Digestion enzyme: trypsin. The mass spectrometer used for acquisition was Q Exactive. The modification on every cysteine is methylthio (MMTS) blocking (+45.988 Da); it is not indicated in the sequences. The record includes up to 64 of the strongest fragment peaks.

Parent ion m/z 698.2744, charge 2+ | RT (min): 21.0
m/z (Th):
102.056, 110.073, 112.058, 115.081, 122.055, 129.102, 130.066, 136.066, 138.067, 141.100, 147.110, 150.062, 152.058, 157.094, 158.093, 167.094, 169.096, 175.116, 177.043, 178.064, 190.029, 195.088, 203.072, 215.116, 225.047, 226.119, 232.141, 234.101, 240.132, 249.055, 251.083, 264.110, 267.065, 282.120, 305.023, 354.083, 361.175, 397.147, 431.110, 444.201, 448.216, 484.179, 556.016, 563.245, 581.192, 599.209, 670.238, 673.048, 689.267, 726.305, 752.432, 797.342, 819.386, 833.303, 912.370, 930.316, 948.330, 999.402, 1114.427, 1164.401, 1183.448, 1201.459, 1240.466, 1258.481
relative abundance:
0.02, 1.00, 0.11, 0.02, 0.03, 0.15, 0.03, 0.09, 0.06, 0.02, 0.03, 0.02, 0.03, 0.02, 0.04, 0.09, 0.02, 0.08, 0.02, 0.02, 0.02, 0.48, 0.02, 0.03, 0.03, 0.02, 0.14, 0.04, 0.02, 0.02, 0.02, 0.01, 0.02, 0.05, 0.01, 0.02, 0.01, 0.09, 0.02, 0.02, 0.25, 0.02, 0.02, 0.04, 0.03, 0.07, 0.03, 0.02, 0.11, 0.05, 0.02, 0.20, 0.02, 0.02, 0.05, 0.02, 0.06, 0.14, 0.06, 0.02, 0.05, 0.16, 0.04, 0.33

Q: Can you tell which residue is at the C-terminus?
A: Arginine, written R.

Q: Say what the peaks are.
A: y1 at 175.116; y2 at 232.141; y4 at 448.216; y5 at 563.245; y6 at 726.305; y7 at 797.342; y8 at 912.370; y9 at 999.402; y10 at 1114.427; y11 at 1201.459; y12 at 1258.481; b2 at 195.088; b3 at 282.120; b4 at 397.147; b5 at 484.179; b6 at 599.209; b7 at 670.238; b8 at 833.303; b9 at 948.330; b11 at 1164.401; y1-NH3 at 158.093; y2-NH3 at 215.116; y11-H2O at 1183.448; y12-H2O at 1240.466; b3-H2O at 264.110; b6-H2O at 581.192; b9-H2O at 930.316; a2 at 167.094; precursor-H2O++ at 689.267; imm(E) at 102.056; imm(H) at 110.073

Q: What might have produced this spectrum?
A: HGSDSDAYDSEGR (almost certain, 99%)

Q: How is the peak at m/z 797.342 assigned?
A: The peak at m/z 797.342 is assigned to y7, which represents the last 7 residues (AYDSEGR), charge 1+.